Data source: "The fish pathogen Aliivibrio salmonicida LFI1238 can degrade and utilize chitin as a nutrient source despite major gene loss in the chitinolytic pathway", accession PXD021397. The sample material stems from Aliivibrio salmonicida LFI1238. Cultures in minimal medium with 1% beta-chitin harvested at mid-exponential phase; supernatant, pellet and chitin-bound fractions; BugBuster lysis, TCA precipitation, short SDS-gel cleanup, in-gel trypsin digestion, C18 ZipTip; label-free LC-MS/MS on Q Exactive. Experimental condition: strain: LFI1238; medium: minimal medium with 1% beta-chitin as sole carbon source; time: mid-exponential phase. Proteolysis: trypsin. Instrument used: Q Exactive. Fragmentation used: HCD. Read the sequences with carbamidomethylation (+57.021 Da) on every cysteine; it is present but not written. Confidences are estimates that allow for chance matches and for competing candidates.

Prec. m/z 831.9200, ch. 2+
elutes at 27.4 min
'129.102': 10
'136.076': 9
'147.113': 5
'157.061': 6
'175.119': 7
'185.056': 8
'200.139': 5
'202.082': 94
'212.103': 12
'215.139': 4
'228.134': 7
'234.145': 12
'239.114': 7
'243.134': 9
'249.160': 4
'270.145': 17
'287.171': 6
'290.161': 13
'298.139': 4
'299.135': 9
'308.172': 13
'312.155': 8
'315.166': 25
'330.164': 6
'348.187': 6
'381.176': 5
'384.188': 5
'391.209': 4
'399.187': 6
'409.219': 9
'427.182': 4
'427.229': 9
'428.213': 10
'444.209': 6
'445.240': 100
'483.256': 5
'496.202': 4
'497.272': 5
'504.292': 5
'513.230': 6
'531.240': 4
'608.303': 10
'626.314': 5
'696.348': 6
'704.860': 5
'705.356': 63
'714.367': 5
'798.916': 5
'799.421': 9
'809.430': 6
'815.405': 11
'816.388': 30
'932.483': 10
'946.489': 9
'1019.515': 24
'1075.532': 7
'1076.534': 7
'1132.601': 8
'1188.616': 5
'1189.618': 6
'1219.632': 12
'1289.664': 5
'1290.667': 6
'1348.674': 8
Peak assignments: y4+ at 445.240 | b2+ at 202.082 | y6+ at 705.356 | y7-NH3+ at 816.388 | b3+ at 315.166 | y9+ at 1019.515 | y2+ at 234.145 | y11+ at 1219.632 | internal PN at 212.103 | y7-H2O+ at 815.405 | y5+ at 608.303 | y8+ at 932.483 | y1-H2O+ at 129.102 | y4-NH3+ at 428.213 | internal IE at 243.134 | y4-H2O+ at 427.229 | internal PNS at 299.135 | imm. Y at 136.076 | y12+ at 1348.674 | b2-NH3+ at 185.056 | internal IES-H2O at 312.155 | y10+ at 1132.601 | internal NI at 228.134 | y3+ at 348.187 | b4+ at 444.209 | a3+ at 287.171 | b5-H2O+ at 513.230 | internal IES at 330.164 | b6-H2O+ at 626.314 | y1+ at 147.113 | internal NI-CO at 200.139 | b4-NH3+ at 427.182 | b5+ at 531.240 | b3-NH3+ at 298.139 | internal IE-CO at 215.139
Sequence: SNIESLSVQPYPNSK
ID confidence: very strong, 99%
Chemical formula: C72H115N19O26; Share of listed intensity explained: 74%; Cleavages seen: 12 of 14; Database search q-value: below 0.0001; Order taken from the database: S1-N2, V8-Q9